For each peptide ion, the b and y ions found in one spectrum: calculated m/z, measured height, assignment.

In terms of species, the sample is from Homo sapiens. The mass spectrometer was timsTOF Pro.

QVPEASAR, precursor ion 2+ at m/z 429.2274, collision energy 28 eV
246.156 30 y2
404.225 22 y4
533.268 41 y5
630.321 100 y6
683.336 11 b7

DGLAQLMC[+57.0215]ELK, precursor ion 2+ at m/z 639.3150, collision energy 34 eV
260.197 26 y2
286.140 20 b3
357.177 22 b4
389.239 30 y3
485.235 15 b5
549.270 9 y4
598.320 17 b6
680.311 100 y5
793.395 32 y6
921.453 51 y7
992.490 29 y8
1018.433 5 b9

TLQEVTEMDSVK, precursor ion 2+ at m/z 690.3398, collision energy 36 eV
215.139 27 b2
333.213 15 y3
343.198 38 b3
448.240 25 y4
472.240 37 b4
571.309 42 b5
579.281 44 y5
672.356 31 b6
708.323 42 y6
809.371 79 y7
908.439 81 y8
1037.482 100 y9
1165.541 38 y10

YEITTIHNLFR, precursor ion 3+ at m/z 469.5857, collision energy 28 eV
343.690 71 y5++
435.271 74 y3
450.756 65 y7++
501.280 100 y8++
549.314 5 y4
557.822 49 y9++
686.373 86 y5
799.457 27 y6
900.505 68 y7
1001.553 37 y8

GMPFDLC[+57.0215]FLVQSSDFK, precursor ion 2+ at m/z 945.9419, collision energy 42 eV
286.122 21 b3
294.181 42 y2
583.272 46 y5
661.301 50 b6
711.331 32 y6
810.399 29 y7
923.483 100 y8
968.400 28 b8
1070.552 22 y9
1081.484 23 b9
1230.582 30 y10
1343.666 32 y11
1458.693 34 y12
1605.762 26 y13

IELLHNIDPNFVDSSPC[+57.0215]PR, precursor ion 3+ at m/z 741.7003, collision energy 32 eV
356.218 26 b3
432.202 20 y3
474.761 60 b8++
529.255 37 y4
580.309 15 b10++
589.767 52 y10++
616.287 19 y5
638.293 32 y11++
653.843 29 b11++
695.806 17 y12++
703.319 23 y6
703.377 34 b12++
720.404 41 b6
818.346 100 y7
833.488 19 b7
917.415 76 y8
948.515 60 b8
990.983 33 y17++
1045.568 7 b9
1064.483 16 y9
1159.611 18 b10
1306.679 16 b11

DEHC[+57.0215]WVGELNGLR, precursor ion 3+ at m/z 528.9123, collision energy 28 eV
459.267 75 y4
542.166 100 b4
572.352 32 y5
758.416 28 y7
827.314 62 b6
884.336 32 b7
1013.378 38 b8

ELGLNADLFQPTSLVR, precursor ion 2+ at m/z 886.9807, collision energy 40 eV
243.134 29 b2
274.187 24 y2
300.155 26 b3
387.271 44 y3
413.239 36 b4
474.303 34 y4
527.282 19 b5
575.351 28 y5
598.320 21 b6
672.404 100 y6
713.346 19 b7
800.462 39 y7
826.430 12 b8
947.531 40 y8
973.499 22 b9
1060.615 24 y9
1101.557 24 b10
1175.642 15 y10
1198.610 13 b11
1246.679 22 y11
1360.722 11 y12
1530.828 18 y14

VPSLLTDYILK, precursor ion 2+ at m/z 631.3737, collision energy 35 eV
260.197 24 y2
284.160 85 b3
373.281 56 y3
510.329 41 b5
536.344 33 y4
651.371 52 y5
726.403 63 b7
752.419 100 y6
865.503 88 y7
889.467 38 b8
978.587 76 y8
1002.551 15 b9
1065.619 65 y9
1162.672 33 y10

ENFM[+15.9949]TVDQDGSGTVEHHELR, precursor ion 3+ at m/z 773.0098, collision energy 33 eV
288.203 100 y2
417.246 62 y3
538.197 91 b4
611.302 75 y11++
668.816 93 y12++
691.363 45 y5
738.313 62 b6
790.358 99 y14++
820.406 42 y6
839.893 87 y15++
890.416 59 y16++
963.934 80 y17++

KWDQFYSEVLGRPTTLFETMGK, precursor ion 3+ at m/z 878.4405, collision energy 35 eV
430.208 64 b3
436.222 82 y4
565.265 58 y5
705.336 85 b5
712.333 72 y6
883.461 87 y16++
955.431 45 b7
961.494 66 b16++
964.993 68 y17++
1038.527 69 y18++
1084.473 77 b8
1150.073 100 b19++
1160.070 37 y20++
1253.110 74 y21++

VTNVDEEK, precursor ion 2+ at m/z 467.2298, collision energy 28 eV
276.155 64 y2
315.166 57 b3
405.198 34 y3
520.225 60 y4
619.293 16 y5
733.336 100 y6
834.384 54 y7

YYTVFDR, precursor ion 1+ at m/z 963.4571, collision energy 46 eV
327.134 76 b2
428.182 79 b3
527.250 100 b4
536.283 79 y4
789.345 53 b6

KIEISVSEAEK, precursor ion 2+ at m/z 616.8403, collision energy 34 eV
371.229 82 b3
484.313 67 b4
563.267 80 y5
749.368 90 y7
862.452 69 y8
886.488 60 b8
957.525 44 b9
991.494 61 y9
1104.578 100 y10